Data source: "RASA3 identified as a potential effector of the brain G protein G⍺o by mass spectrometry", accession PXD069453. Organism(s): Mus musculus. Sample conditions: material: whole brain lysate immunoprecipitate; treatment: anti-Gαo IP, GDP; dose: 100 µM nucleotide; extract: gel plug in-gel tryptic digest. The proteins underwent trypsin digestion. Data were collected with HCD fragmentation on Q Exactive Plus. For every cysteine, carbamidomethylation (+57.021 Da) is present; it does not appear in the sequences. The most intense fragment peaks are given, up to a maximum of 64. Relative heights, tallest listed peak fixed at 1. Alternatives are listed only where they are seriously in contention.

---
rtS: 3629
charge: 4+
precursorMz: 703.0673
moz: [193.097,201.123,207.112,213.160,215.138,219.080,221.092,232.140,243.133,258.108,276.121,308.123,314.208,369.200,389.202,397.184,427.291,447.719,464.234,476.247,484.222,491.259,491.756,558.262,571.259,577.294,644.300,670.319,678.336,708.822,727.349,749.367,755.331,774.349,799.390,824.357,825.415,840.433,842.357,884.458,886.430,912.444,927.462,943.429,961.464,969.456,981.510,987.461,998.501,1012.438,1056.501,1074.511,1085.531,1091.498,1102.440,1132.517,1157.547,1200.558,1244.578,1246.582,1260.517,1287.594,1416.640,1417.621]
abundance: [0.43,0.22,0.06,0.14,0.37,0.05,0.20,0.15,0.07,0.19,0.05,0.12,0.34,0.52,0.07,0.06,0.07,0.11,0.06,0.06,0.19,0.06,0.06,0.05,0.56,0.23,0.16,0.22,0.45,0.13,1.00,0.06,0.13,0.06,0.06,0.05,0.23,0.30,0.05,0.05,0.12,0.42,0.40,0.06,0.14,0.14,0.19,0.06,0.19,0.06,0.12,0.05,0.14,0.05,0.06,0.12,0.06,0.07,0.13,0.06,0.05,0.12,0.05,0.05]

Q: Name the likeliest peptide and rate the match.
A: TITSAHSTSTSTSMESDSASLGVSDHGR
Est. probability: 0.99

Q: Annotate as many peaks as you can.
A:
* 201.12 = internal SL
* 215.14 = b2+
* 219.08 = internal SM
* 232.14 = y2+
* 258.11 = internal STS-H2O
* 276.12 = internal STS
* 369.20 = y3+
* 397.18 = internal TSAH
* 464.23 = y9++
* 484.22 = y4+
* 571.26 = y5+
* 644.30 = y13++
* 670.32 = y6+
* 708.82 = y14++
* 727.35 = y7+
* 774.35 = y15++
* 799.39 = b8+
* 840.43 = y8+
* 886.43 = b9+
* 927.46 = y9+
* 969.46 = b10-H2O+
* 987.46 = b10+
* 998.50 = y10+
* 1056.50 = b11-H2O+
* 1074.51 = b11+
* 1085.53 = y11+
* 1157.55 = b12-H2O+
* 1200.56 = y12+
* 1244.58 = b13-H2O+
* 1287.59 = y13+
* 1416.64 = y14+

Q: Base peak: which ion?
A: m/z 727.349 is labelled y7+, which refers to the last 7 residues (GVSDHGR), charge 1+.

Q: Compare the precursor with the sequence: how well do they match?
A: Computed m/z 703.0690, giving -2.4 ppm error.

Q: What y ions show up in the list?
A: y2, y3, y4, y5, y6, y7, y8, y9, y10, y11, y12, y13, y14 and y15.

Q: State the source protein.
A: Brefeldin A-inhibited guanine nucleotide-exchange protein 3 (Arfgef3, Q3UGY8), residues 276 to 303.